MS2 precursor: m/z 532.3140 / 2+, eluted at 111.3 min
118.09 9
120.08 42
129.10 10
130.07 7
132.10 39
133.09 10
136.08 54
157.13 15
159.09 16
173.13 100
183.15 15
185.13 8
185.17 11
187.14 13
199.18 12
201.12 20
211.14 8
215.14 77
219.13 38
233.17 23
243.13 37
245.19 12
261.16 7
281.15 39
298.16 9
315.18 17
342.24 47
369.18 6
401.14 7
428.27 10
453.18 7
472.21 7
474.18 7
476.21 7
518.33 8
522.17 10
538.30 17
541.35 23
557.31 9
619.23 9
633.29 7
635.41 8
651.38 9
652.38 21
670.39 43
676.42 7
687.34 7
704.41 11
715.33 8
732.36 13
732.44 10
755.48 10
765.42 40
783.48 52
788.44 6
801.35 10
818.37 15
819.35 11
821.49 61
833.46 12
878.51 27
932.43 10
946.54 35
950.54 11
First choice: LEWKIIYV - very strong, 99%
Mods: none
Molecular formula: C54H82N10O12
Calculated mass: 1062.6114 Da
Precursor error: +2.0 ppm
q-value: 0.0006
Observed mass: 1062.613 Da
Order not shown by the fragments: none
Fragment matches:
118.09  y1
281.15  y2
635.41  y5
821.49  y6
950.54  y7
243.13  b2
557.31  b4
670.39  b5
783.48  b6
946.54  b7
652.38  b5-H2O
215.14  a2
755.48  a6
428.27  WKI internal
518.33  KIIY internal
541.35  WKII internal
136.08  imm. Y
159.09  imm. W

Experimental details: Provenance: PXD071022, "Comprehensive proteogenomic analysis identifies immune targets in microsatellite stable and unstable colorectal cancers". In terms of species, the sample is from Homo sapiens. Recorded for this sample: material: primary tumor tissue (large intestine); clinical group: mucinous adenocarcinoma; extract: HLA class I peptides (W6/32 immunoprecipitation). Protease digestion: not performed. MS/MS acquired on Orbitrap Ascend.